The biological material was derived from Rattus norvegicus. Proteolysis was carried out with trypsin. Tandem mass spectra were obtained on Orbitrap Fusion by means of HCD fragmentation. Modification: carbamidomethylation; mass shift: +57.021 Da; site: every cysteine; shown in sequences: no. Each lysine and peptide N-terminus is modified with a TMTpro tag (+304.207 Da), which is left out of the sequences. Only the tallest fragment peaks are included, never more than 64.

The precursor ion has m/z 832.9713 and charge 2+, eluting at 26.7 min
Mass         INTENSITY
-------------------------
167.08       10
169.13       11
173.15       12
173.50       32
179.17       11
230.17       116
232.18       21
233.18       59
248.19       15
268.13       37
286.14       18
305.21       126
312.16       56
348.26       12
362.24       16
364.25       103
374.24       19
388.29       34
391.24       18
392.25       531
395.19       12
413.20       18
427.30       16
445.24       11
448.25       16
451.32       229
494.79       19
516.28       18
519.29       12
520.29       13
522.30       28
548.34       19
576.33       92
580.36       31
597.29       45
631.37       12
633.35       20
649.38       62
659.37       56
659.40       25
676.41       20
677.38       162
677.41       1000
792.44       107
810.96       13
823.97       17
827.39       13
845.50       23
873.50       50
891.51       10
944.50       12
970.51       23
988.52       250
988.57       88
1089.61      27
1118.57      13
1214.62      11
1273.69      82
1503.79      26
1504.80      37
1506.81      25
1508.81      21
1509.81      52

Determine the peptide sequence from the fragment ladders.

The uncharged mass of the precursor at m/z 832.9713 (2+) is 1663.928 Da.

y ladder, starting at 19.018 for water plus a proton, read from the C-terminus:
y1 451.32: +432.30 = K(+304.21)
y2 580.36: +129.04 = E
y3 677.41: +97.05 = P
y4 792.44: +115.03 = D
y5 891.51: +99.07 = V
y6 988.57: +97.06 = P
y7 1089.61: +101.04 = T
y9 1273.69: +184.08 = maybe P + S; order not shown
Last y -> MH+ (whole peptide): 391.25 = S with the terminal +304.21

From the N-terminus, the b series, with one proton (1.007) as its origin:
b1 392.25: +391.24 = S with the terminal +304.21
b3 576.33: +184.08 = maybe P + S; order not shown
b4 677.38: +101.05 = T
b6 873.50: +196.12 = maybe P + V; order not shown
b7 988.52: +115.02 = D
b9 1214.62: +226.10 = maybe E + P; order not shown
What is left from the last b ion to MH+ less water: 432.30 = K(+304.21)

Putting the steps together: S<gap 184.08>TPVDPEK. This is not a full sequence.

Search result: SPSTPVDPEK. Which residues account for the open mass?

- PS: calculated 184.085, observed 184.08
The whole peptide comes to 1663.928 Da, against 1663.928 measured.

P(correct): 99%
Fragment annotation: 451.32 y1, 580.36 y2, 677.41 y3, 792.44 y4, 891.51 y5, 988.57 y6, 494.79 y6^2, 1089.61 y7, 1273.69 y9, 392.25 b1, 576.33 b3, 677.38 b4, 873.50 b6, 988.52 b7, 1214.62 b9, 659.40 y3-H2O, 659.37 b4-H2O, 970.51 b7-H2O, 364.25 a1, 548.34 a3, 649.38 a4, 845.50 a6, 823.97 prec-H2O^2, 268.13 internal PST-H2O, 286.14 internal PST, 312.16 internal PVD, 413.20 internal TPVD, 597.29 internal PSTPVD, 305.21 cleaved tag